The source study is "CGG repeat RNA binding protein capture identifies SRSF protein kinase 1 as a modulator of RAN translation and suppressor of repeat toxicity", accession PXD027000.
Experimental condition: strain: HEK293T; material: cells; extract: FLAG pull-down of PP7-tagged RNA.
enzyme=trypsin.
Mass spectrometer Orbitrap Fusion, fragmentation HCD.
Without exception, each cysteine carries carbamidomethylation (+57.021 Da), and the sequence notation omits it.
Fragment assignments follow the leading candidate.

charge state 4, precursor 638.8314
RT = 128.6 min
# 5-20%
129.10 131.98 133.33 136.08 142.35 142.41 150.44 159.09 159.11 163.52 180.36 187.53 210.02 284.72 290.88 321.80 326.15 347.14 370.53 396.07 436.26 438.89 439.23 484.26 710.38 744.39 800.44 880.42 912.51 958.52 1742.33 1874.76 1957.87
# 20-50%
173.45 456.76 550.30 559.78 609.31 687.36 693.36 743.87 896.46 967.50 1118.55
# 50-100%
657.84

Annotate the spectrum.
136.08 = immonium Y; 159.09 = immonium W; 347.14 = int(VCS); 436.26 = y4; 438.89 = y12^3; 550.30 = y5; 559.78 = y10^2; 609.31 = y11^2; 657.84 = y12^2; 687.36 = y6; 693.36 = y13^2; 710.38 = b5; 743.87 = y14^2; 800.44 = y7; 896.46 = b6; 958.52 = y9; 967.50 = b7; 1118.55 = y10

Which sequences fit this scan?
K(+4)VWYEWAVTAPVCSAIHNPTGR(+6) - high